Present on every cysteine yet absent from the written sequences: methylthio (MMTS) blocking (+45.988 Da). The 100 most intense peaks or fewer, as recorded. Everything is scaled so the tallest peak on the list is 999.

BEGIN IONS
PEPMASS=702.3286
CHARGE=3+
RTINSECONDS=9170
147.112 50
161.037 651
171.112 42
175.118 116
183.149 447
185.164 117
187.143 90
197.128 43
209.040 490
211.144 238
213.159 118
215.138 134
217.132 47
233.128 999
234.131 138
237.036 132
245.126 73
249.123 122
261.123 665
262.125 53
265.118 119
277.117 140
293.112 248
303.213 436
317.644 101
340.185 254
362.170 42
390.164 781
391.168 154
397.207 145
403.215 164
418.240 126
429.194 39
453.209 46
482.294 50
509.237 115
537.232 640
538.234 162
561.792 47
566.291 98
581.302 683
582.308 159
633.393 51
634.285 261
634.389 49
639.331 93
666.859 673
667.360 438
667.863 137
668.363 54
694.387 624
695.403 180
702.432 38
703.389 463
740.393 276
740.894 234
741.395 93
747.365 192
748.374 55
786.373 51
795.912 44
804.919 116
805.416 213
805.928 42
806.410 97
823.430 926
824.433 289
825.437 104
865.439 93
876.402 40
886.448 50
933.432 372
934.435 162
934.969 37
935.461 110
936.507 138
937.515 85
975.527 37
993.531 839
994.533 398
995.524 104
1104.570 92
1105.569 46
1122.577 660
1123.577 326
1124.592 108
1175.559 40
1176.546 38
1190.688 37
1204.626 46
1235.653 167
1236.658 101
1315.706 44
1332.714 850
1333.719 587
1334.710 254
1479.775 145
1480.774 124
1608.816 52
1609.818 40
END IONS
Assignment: SCPYEFPIEGIEIYDRK (99%)
Modifications: only the fixed ones | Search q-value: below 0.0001 | Protein's organism: Saccharomyces cerevisiae | Neutral mass: 2103.964 Da | Order not fixed by the main ion series: S1-C2
Labelled peaks: 147.112 y1, 171.112 internal GI, 183.149 internal PI-CO, 209.040 a2, 211.144 internal PI, 217.132 internal FP-CO, 233.128 internal PY-CO, 234.131 internal PY-CO M+1, 237.036 b2, 245.126 internal FP, 249.123 internal EF-CO, 261.123 internal PY, 262.125 internal PY M+1, 265.118 internal YE-CO, 277.117 internal EF, 293.112 internal YE, 303.213 y2, 340.185 internal PIE, 390.164 internal PYE, 391.168 internal PYE M+1, 397.207 internal PIEG, 403.215 y6-H2O(2+), 418.240 y3, 429.194 internal EGIE, 537.232 internal PYEF, 538.234 internal PYEF M+1, 561.792 y9(2+), 581.302 y4, 582.308 y4 M+1, 634.285 internal PYEFP, 639.331 internal PIEGIE, 666.859 y11(2+), 667.360 y11(2+) M+1, 667.863 y11(2+) M+2, 668.363 y11(2+) M+3, 694.387 y5, 740.393 y12(2+), 740.894 y12(2+) M+1, 741.395 y12(2+) M+2, 747.365 internal PYEFPI, 748.374 internal PYEFPI M+1, 795.912 y13-H2O(2+), 804.919 y13(2+), 805.416 y6-H2O, 823.430 y6, 824.433 y6 M+1, 825.437 y6 M+2, 886.448 y14(2+), 934.969 y15(2+), 936.507 y7, 937.515 y7 M+1, 975.527 y8-H2O, 993.531 y8, 994.533 y8 M+1, 1104.570 y9-H2O, 1105.569 y9-H2O M+1, 1122.577 y9, 1123.577 y9 M+1, 1235.653 y10, 1236.658 y10 M+1, 1332.714 y11, 1333.719 y11 M+1, 1479.775 y12, 1480.774 y12 M+1, 1608.816 y13, 1609.818 y13 M+1

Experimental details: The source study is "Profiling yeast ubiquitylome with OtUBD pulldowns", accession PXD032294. The analysed material came from Saccharomyces cerevisiae. Sample details: material: whole cell lysate, affinity pulldown eluate; medium: YPD; time: mid-exponential phase. The sample was digested using trypsin. The instrument in this experiment was Q Exactive.